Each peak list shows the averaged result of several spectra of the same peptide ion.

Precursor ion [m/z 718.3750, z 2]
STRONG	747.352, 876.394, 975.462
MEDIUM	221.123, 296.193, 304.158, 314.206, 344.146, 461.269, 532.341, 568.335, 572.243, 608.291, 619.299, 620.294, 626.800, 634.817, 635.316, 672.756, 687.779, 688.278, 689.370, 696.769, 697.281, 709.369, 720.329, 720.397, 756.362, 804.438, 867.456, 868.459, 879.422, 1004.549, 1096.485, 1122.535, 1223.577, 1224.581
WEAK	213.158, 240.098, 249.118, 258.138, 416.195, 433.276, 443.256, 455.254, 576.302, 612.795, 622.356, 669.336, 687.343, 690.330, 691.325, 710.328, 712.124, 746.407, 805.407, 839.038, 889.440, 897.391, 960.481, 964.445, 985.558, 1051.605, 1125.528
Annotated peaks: 213.158 b2 | 221.123 int. TF-CO | 249.118 int. TF | 296.193 b3-H2O | 304.158 y2 | 314.206 b3 | 433.276 a4 | 443.256 b4-H2O | 461.269 b4 | 619.299 y5 | 620.294 y5 13C | 689.370 b6 | 690.330 y6 | 691.325 y6 13C | 709.369 precursor-H2O²⁺ | 746.407 b7 | 747.352 y7 | 876.394 y8 | 975.462 y9 | 1122.535 y10 | 1223.577 y11 | 1224.581 y11 13C
Rank 1: LVTFVEGASIDER, 99%
Mods: none; Monoisotopic mass: 1434.7355 Da; Bond coverage: 8 of 12

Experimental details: Source organism: Zea mays. The spectra were recorded with CID fragmentation.